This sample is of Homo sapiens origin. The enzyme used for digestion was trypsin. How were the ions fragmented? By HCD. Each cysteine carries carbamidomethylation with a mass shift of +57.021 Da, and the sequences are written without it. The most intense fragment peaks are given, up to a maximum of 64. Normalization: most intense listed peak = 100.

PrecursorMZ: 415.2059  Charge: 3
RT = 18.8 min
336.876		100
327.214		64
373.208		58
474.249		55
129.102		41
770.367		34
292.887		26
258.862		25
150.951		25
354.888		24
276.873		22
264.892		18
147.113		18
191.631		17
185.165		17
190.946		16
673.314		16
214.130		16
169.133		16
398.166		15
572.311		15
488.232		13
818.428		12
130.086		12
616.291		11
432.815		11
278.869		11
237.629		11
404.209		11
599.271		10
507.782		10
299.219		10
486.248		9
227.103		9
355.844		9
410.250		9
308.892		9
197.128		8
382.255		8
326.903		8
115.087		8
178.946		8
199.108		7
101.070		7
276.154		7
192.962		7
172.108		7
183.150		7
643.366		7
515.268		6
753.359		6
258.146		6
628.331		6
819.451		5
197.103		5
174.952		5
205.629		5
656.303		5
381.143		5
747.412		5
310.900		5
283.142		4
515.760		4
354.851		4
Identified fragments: 147.113 y1 +K, 276.154 y2 +E, 373.208 y3 +P, 488.232 y4 +D, 616.291 y5 +Q, 673.314 y6 +G, 770.367 y7 +P, 214.130 b2 +GR, 327.214 b3 +L, 474.249 b4 +M[Oxidation], 237.629 b4++, 129.102 y1-H2O, 130.086 y1-NH3, 258.146 y2-H2O, 599.271 y5-NH3, 197.103 b2-NH3, 410.250 b4-CH4SO, 299.219 a3, 283.142 internal PGQ, 398.166 internal PGQD, 101.070 immonium Q
Candidate: GRLM[Oxidation]PGQDPEK
Probability: 99%
Chemical formula: C51H86N16O18S; Mass error: -5.5 ppm; Precursor neutral mass: 1242.596 Da